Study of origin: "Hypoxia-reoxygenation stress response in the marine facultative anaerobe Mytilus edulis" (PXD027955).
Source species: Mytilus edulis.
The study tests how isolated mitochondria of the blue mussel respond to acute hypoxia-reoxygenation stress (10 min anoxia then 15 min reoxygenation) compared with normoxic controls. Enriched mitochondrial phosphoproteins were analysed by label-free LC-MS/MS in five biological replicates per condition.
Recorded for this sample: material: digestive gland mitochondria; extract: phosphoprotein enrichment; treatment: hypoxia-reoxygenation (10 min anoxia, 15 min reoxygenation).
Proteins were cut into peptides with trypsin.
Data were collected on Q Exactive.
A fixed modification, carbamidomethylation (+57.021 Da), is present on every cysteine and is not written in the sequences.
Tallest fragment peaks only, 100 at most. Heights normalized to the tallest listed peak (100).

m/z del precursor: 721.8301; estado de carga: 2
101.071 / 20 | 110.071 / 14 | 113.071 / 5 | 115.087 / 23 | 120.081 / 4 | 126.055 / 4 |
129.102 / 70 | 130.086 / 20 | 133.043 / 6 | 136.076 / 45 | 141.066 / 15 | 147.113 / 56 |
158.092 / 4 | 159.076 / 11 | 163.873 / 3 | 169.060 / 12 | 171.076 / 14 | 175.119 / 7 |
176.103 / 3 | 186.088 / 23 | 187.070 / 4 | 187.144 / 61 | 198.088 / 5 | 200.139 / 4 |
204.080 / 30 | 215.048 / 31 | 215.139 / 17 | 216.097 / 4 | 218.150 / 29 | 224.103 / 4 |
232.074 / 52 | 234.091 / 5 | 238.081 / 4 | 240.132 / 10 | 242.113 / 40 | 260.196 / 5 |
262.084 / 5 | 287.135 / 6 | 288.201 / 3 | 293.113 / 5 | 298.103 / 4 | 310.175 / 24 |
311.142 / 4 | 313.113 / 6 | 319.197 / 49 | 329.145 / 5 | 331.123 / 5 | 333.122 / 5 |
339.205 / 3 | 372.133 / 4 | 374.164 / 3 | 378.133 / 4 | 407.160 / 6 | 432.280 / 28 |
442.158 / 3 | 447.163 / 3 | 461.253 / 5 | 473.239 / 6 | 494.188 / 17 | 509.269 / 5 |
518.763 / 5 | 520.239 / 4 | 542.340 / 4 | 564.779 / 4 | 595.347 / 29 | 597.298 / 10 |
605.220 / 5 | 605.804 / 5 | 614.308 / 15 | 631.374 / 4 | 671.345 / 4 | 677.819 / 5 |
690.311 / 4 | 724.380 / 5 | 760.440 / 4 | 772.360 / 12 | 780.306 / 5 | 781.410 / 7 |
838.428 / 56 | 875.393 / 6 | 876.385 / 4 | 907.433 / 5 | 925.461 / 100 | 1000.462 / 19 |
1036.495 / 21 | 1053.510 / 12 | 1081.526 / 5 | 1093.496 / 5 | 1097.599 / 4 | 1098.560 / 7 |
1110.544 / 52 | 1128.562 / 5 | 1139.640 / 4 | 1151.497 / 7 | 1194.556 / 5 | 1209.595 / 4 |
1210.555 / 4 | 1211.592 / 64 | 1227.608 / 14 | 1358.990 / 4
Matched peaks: 147.113 is y(1) +K | 218.150 is y(2) +A | 319.197 is y(3) +T | 432.280 is y(4) +I | 595.347 is y(5) +Y | 724.380 is y(6) +E | 781.410 is y(7) +G | 838.428 is y(8) +G | 925.461 is y(9) +S | 1053.510 is y(10) +Q | 1110.544 is y(11) +G | 1211.592 is y(12) +T | 232.074 is b(2) +AC | 333.122 is b(3) +T | 129.102 is y(1)-H2O | 130.086 is y(1)-NH3 | 200.139 is y(2)-H2O | 1036.495 is y(10)-NH3 | 1194.556 is y(12)-NH3 | 597.298 is y(12)-H2O++ | 372.133 is b(4)-H2O | 204.080 is a(2) | 141.066 is internal TG-H2O | 158.092 is internal GQ-CO | 159.076 is internal TG | 169.060 is internal GE-H2O | 186.088 is internal GQ | 187.070 is internal GE | 187.144 is internal IT-CO | 198.088 is internal QS-H2O | 215.139 is internal IT | 216.097 is internal QS | 234.091 is internal CT-CO | 262.084 is internal CT | 287.135 is internal TGQ | 293.113 is internal EY | 331.123 is internal SGGE | 374.164 is internal TGQS | 447.163 is internal CTGQ | 101.071 is Q immonium | 133.043 is C(cam) immonium | 136.076 is Y immonium
What it could be:
#1 ACTGQSGGEYITAK (prob. 99%)
Mods: only the fixed ones | Chemical formula: C59H95N17O23S | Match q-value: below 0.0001 | Taxon: Mytilus edulis